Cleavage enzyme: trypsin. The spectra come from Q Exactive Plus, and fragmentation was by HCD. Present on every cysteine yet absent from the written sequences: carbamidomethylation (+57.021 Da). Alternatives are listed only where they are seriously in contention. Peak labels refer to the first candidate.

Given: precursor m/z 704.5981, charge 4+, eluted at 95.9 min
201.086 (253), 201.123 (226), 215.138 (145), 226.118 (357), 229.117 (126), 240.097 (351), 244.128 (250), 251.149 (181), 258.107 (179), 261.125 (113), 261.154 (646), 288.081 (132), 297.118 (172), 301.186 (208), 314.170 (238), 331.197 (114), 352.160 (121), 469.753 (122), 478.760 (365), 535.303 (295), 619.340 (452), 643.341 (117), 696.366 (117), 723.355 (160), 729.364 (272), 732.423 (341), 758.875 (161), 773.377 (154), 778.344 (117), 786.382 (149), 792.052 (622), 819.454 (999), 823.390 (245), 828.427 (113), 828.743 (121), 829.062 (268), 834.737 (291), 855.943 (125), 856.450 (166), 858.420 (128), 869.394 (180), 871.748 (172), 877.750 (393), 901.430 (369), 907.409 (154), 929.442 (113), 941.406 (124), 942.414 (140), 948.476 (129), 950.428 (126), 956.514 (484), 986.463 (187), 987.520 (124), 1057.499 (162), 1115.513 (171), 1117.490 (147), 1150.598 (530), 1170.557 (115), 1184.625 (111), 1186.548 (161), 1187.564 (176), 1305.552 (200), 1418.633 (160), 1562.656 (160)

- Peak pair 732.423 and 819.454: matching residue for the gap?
  Observed 87.031, residue mass 87.032, matched to serine (S).

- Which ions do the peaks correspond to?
  261.15: y2 +NK, 619.34: y6, 732.42: y7 +I, 819.45: y8 +S, 956.51: y9 +H, 478.76: y9^2, 535.30: y10^2 +L, 1184.63: y11 +D, 643.34: y12^2 +T, 723.36: y13^2 +C, 758.88: y14^2 +A, 823.39: y15^2 +E, 729.36: y20^3, 1187.56: y22^2 +GM, 792.05: y22^3, 834.74: y23^3 +Q, 877.75: y24^3 +E, 901.43: y25^3 +A, 314.17: b3 +LAE, 244.13: y2-NH3, 469.75: y9-H2O^2, 201.09: internal-AE, 201.12: internal-SI, 215.14: internal-TL, 229.12: internal-VE, 240.10: internal-EQ-H2O, 251.15: internal-LH, 258.11: internal-EQ

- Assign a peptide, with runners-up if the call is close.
  LAEQGMADRVVEACTDLHSIGSTLNK
Estimated probability: 0.99
Next best: none

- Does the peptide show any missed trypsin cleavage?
  1 missed, following R9.

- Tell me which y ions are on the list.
  y2, y6, y7, y8, y9, y10, y11, y12, y13, y14, y15, y20, y22, y23, y24 and y25.